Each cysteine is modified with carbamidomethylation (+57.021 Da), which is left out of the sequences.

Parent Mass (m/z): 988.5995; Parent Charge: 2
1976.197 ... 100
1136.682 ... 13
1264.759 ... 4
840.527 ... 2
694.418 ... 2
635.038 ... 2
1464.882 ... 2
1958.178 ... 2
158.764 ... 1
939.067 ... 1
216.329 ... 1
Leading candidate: VPTTLSIKPLGAISPVLNR
Assignment confidence: uncertain
Observed mass: 1975.184 Da
Peak identities: 694.418 = b7-H2O, 840.527 = b8, 939.067 = y18++, 1136.682 = y11, 1264.759 = y12, 1464.882 = y14, 1976.197 = precursor

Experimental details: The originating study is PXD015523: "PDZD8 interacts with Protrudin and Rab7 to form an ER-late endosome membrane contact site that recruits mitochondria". The sample was sourced from Homo sapiens. Experimental condition: strain: HCT116; material: cells; treatment: DSP crosslinking; extract: immunoprecipitation, on-bead tryptic digest. Proteolysis: trypsin. MS instrument: Q Exactive Plus. Processing: isotope clusters collapsed and converted to charge 1; other peaks left as measured.